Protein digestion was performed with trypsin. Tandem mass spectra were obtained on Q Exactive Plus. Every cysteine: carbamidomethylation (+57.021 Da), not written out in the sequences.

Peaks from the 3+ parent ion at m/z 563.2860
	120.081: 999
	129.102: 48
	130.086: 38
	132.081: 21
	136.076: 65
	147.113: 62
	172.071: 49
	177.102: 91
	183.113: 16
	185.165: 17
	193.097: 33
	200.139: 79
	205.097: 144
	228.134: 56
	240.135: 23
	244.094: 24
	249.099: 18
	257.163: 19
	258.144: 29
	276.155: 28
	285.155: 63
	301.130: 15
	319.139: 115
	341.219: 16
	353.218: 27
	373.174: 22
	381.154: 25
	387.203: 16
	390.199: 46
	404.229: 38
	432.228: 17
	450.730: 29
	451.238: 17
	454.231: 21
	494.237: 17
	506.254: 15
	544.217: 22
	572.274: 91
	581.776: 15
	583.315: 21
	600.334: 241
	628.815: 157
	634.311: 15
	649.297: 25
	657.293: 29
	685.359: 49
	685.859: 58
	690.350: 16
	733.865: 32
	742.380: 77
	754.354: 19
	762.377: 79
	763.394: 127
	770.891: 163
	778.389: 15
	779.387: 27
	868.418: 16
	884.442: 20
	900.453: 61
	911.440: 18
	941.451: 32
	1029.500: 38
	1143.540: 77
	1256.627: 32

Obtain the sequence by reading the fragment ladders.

The precursor ion at m/z 563.2860 carries charge 3+, so its neutral mass is 1686.836 Da.

y ladder, read from the C-terminal end, beginning with water plus a proton (19.018):
y1 147.113: +128.095 = K
y2 276.155: +129.042 = E
y3 390.199: +114.044 = N
y5 600.334: +210.135 = a gap (could be L/I + P, in either order)
y6 763.394: +163.060 = Y
y7 900.453: +137.059 = H
y8 1029.500: +129.047 = E
y9 1143.540: +114.040 = N
y10 1256.627: +113.087 = L/I
Remaining mass between the last y ion and MH+: 431.22 = a gap (residues unknown)

b ladder, starting at 1.007 for a proton, read from the N-terminus:
b2 205.097: +204.090 = a gap (could be F + G, in either order)
b3 319.139: +114.042 = N
b4 432.228: +113.089 = L/I

Sequence with mass gaps: <204.090>NLLNEHY<210.135>NEK. Leu and Ile weigh the same, so both are written L.

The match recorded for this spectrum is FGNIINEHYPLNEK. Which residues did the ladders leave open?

The gap of 204.090 is FG, calculated 204.090.
The gap of 210.135 is PL, calculated 210.137.
Total: 1686.837 Da calculated, 1686.836 Da from the precursor.

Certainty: almost certain, 99%
Identified fragments:
imm F: 120.081
y1-H2O: 129.102
y1-NH3: 130.086
imm Y: 136.076
y1: 147.113
int GN: 172.071
a2: 177.102
int NI-CO: 200.139
b2: 205.097
int NI: 228.134
int NE: 244.094
y2-H2O: 258.144
y2: 276.155
int GNI: 285.155
b3-H2O: 301.130
b3: 319.139
int NII: 341.219
y3-NH3: 373.174
int NEH: 381.154
y3: 390.199
a4: 404.229
b4: 432.228
y7++: 450.730
int PLNE: 454.231
int INEH: 494.237
int NEHY: 544.217
y9++: 572.274
y5: 600.334
y10++: 628.815
y11++: 685.359
y11++ 13C: 685.859
y12-NH3++: 733.865
y12++: 742.380
y6: 763.394
y13++: 770.891
y7: 900.453
y8: 1029.500
y9: 1143.540
y10: 1256.627